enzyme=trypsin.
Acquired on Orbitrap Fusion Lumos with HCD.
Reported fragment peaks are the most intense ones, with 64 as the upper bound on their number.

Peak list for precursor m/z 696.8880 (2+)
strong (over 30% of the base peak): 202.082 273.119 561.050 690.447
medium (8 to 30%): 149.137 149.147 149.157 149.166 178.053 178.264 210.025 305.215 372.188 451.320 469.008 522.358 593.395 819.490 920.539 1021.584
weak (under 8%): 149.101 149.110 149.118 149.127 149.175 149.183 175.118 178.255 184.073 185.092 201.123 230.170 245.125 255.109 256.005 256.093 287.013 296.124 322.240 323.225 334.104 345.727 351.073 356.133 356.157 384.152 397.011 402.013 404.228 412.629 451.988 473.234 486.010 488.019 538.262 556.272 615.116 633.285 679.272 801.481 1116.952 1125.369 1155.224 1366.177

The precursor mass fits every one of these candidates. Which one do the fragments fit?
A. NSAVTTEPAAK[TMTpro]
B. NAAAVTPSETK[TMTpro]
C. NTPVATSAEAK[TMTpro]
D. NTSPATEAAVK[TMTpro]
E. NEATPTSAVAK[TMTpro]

Answer A: NSAVTTEPAAK[TMTpro]. Matches among the b and y ions: 11 for A, 1 for B, 2 for C, 1 for D and 2 for E.

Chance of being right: 0.99
Annotated peaks: [(184.073, "b2-H2O"), (201.123, "internal VT"), (202.082, "b2"), (245.125, "a3"), (255.109, "b3-H2O"), (256.093, "b3-NH3"), (273.119, "b3"), (305.215, "intact tag"), (372.188, "b4"), (451.320, "y1"), (473.234, "b5"), (522.358, "y2"), (556.272, "b6-H2O"), (593.395, "y3"), (690.447, "y4"), (801.481, "y5-H2O"), (819.490, "y5"), (920.539, "y6"), (1021.584, "y7")]